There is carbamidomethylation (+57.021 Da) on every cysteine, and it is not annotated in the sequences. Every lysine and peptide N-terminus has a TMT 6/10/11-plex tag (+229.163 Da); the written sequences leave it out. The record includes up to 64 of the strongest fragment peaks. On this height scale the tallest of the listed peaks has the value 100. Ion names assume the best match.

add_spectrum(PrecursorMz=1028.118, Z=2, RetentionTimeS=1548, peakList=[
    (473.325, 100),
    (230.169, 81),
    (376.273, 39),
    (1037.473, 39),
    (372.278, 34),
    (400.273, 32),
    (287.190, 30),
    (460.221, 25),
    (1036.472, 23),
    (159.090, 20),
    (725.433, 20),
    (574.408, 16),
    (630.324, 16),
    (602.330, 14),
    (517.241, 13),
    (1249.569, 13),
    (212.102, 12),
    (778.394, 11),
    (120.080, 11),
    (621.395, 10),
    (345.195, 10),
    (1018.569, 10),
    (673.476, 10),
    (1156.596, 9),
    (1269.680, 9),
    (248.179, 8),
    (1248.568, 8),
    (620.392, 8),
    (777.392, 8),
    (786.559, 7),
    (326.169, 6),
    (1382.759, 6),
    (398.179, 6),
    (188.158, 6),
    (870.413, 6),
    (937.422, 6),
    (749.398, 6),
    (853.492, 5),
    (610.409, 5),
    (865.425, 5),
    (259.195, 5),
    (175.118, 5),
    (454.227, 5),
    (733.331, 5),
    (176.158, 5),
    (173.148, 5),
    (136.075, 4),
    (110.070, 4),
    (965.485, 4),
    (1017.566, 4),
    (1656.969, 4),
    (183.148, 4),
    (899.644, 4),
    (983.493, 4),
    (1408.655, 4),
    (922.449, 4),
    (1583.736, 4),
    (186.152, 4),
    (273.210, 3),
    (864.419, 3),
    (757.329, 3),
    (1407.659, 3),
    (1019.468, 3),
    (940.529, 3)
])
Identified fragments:
m/z 230.169: tag ion
m/z 259.195: a_1
m/z 287.190: b_1
m/z 326.169: internal-PLD
m/z 372.278: a_2
m/z 376.273: y_1
m/z 400.273: b_2
m/z 454.227: internal-PLDQ
m/z 574.408: y_3
m/z 610.409: b_4
m/z 673.476: y_4
m/z 725.433: b_5
m/z 786.559: y_5
m/z 853.492: b_6
m/z 899.644: y_6
m/z 940.529: b_7
m/z 1156.596: b_9
m/z 1269.680: b_10
m/z 1382.759: b_11
Candidate peptides: {"GIPLDQSSELLVVVK": "almost certain"}
Monoisotopic mass: 2054.2393 Da | Cleavages seen: 11 of 14 | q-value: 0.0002

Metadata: Proteolysis: trypsin. The technique used to fragment the peptides was HCD.